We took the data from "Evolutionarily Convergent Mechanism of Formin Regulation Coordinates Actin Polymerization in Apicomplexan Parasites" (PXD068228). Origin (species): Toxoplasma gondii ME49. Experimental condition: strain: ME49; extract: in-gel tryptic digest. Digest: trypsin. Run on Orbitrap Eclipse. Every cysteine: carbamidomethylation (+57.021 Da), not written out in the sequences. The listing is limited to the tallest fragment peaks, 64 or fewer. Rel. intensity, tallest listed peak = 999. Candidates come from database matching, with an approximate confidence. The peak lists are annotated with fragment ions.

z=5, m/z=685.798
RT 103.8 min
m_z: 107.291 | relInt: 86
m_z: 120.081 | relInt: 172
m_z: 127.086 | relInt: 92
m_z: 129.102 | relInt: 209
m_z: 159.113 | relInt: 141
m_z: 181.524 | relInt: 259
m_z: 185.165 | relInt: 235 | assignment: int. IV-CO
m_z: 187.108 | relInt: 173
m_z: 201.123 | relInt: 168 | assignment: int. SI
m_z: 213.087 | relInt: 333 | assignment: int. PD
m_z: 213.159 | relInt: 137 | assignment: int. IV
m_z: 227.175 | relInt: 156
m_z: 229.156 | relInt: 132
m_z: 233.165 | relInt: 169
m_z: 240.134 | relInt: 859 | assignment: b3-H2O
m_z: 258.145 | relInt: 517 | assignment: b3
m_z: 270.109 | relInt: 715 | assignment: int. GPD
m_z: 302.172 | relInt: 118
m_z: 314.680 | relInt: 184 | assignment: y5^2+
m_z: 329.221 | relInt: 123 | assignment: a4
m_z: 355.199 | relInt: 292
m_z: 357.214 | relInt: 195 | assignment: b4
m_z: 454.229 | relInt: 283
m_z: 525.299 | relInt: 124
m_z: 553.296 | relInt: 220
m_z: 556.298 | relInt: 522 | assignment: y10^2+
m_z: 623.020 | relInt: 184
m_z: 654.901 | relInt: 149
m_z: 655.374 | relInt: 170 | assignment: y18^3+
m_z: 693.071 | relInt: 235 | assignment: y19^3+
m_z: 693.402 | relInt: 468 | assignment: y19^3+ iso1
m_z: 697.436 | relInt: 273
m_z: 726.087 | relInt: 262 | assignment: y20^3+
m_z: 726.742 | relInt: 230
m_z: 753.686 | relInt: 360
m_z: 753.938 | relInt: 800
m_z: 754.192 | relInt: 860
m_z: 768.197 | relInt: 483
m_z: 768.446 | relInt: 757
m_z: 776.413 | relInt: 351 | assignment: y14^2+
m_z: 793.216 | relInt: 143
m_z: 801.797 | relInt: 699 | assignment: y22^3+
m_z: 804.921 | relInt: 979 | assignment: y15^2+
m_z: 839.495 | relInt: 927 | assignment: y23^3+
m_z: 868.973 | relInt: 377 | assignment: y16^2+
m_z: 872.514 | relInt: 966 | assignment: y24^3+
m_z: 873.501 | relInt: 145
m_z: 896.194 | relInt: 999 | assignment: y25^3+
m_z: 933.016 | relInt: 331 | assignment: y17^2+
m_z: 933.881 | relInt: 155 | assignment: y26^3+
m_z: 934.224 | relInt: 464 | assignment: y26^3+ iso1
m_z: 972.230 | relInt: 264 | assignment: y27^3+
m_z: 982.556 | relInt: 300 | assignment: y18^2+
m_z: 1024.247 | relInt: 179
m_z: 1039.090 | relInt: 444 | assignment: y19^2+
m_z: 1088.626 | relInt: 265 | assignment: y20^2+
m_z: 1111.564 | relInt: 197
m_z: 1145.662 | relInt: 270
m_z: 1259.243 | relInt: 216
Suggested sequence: GSIVGPDLAVLNLVLVKKGPETIPGLTDAERPR 0.99
PTMs: none
Molecular formula: C153H262N42O46
Calculated monoisotopic mass: 3423.9453 Da
Cleavages seen: 17 of 32
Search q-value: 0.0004
Protein: Ribosomal protein RPS6 (TGRH88_009220, A0A7J6KCE7)
Position in protein: 157-189
Taxon: Toxoplasma gondii
Neutral mass: 3423.954 Da